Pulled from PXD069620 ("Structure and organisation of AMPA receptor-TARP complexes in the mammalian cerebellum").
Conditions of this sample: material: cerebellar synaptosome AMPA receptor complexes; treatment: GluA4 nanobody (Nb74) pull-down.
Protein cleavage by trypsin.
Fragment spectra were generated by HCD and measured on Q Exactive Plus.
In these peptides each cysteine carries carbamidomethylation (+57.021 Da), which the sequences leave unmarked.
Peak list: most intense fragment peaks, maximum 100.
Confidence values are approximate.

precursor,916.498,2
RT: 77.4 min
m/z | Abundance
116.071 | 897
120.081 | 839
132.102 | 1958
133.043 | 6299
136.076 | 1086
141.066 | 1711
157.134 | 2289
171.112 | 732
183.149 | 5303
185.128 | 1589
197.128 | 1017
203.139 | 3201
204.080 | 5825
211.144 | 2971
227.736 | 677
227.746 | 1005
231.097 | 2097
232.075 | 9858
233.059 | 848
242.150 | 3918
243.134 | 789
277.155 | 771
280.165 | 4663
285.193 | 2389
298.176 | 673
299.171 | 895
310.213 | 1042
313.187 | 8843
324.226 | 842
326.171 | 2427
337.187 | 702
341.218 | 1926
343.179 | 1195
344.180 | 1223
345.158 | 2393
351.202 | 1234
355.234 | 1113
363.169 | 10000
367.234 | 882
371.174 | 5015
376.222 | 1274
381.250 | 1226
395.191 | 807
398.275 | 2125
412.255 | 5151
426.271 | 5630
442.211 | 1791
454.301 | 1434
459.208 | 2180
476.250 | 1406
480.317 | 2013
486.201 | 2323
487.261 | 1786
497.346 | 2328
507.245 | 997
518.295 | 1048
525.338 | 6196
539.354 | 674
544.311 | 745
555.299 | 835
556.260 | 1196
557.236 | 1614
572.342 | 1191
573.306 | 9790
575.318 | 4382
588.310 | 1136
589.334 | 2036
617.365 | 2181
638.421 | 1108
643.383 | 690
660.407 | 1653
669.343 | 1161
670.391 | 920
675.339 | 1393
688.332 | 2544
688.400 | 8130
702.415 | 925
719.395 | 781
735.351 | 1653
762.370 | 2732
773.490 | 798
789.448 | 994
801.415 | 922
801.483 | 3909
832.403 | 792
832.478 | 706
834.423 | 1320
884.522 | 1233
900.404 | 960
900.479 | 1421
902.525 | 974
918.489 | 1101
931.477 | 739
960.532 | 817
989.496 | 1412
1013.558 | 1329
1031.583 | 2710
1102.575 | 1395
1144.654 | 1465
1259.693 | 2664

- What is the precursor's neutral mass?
  1830.981 Da, from (m/z − 1.00728) × 2.

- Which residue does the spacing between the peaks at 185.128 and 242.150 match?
  Subtraction gives 57.022, which matches the residue mass of glycine (G) (57.021).

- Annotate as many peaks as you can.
  y1 132.10; y2 203.14; y3 363.17; y4 476.25; y5 573.31; y6 688.33; y7 801.42; b2 185.13; b3 242.15; b4 313.19; b5 426.27; b6 525.34; b7 688.40; b8 801.48; b9 902.53; b10 1031.58; b11 1144.65; b12 1259.69; y3-H2O 345.16; b7-H2O 670.39; b9-H2O 884.52; b10-H2O 1013.56; a2 157.13; a4 285.19; a5 398.28; a6 497.35; a7 660.41; a8 773.49; int IDP 326.17; int GAIV 341.22; int ITE 344.18; int LGAI 355.23; int PIC 371.17; int IVY 376.22; int PICA 442.21; int TEID 459.21; int DPIC 486.20; int YITE 507.25; imm. C(cam) 133.04; imm. Y 136.08

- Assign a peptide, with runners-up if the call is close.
  ALGAIVYITEIDPICAL 99%

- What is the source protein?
  Adenosylhomocysteinase (AHCYL1, A0A4X1TEF2), residues 332 to 348; it is shared, with other genes numbering 1.

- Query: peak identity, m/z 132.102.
  The identity of the m/z 132.102 peak is y1: the last residue (L), charge 1+.

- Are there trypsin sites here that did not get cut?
  None.